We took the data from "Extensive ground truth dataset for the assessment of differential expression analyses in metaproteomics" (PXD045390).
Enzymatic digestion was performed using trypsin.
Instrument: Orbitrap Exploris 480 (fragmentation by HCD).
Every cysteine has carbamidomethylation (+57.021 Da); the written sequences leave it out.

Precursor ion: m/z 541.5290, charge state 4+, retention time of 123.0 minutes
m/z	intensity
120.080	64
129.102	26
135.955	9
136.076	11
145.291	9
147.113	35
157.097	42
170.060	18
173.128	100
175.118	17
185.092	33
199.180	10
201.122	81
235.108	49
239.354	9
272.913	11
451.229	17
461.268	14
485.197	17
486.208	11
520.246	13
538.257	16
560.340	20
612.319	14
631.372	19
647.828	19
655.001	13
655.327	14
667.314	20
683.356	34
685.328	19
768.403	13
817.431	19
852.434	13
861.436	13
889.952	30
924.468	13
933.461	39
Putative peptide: ISPSGADGLAALALADAAVQSVK with a calcium ion in place of two protons (+37.947 Da); the site is not settled
Probability correct: 90%
Next best: -
Ions assigned:
173.128  a2
201.122  b2
157.097  internal SP-CO
933.461  y20^2+
147.113  y1
683.356  y14^2+
185.092  internal SP
889.952  y19^2+
129.102  y1-H2O
560.340  y5
667.314  b8-H2O
685.328  b8
647.828  y13^2+
631.372  y6
485.197  internal PSGADG
612.319  y12^2+
461.268  y4
852.434  y18-H2O^2+
924.468  y20-H2O^2+
768.403  y16^2+
861.436  y18^2+